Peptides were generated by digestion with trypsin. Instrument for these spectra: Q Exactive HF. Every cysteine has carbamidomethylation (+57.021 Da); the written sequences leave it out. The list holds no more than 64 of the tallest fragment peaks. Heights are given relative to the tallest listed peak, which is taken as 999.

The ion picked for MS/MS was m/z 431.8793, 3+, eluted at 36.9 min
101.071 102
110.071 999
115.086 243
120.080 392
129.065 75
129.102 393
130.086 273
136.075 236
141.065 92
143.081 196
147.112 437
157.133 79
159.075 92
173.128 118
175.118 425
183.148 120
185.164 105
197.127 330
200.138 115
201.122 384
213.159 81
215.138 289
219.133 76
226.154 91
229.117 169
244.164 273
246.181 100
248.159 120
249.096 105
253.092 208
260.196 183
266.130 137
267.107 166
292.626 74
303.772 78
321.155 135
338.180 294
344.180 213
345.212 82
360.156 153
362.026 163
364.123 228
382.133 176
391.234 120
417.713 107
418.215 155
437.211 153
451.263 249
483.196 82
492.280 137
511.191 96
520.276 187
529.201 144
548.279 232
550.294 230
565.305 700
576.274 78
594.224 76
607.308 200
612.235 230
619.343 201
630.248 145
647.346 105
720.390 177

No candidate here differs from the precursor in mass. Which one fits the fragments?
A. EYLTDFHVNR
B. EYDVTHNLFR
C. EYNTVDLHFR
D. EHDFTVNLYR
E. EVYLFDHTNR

Candidate D. Match counts for b and y ions: 1 for A, 1 for B, 2 for C, 8 for D and 2 for E.

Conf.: 0.99
Fragment annotation:
y(1)+ +R	175.118
y(2)+ +Y	338.180
y(3)+ +L	451.263
y(4)+ +N	565.305
b(2)+ +EH	267.107
b(3)+ +D	382.133
b(4)+ +F	529.201
b(5)+ +T	630.248
y(2)-NH3+	321.155
y(4)-NH3+	548.279
y(5)-NH3+	647.346
b(2)-H2O+	249.096
b(3)-H2O+	364.123
b(4)-H2O+	511.191
b(5)-H2O+	612.235
internal TV-CO	173.128
internal TV	201.122
internal HD	253.092
imm. H	110.071
imm. F	120.080
imm. Y	136.075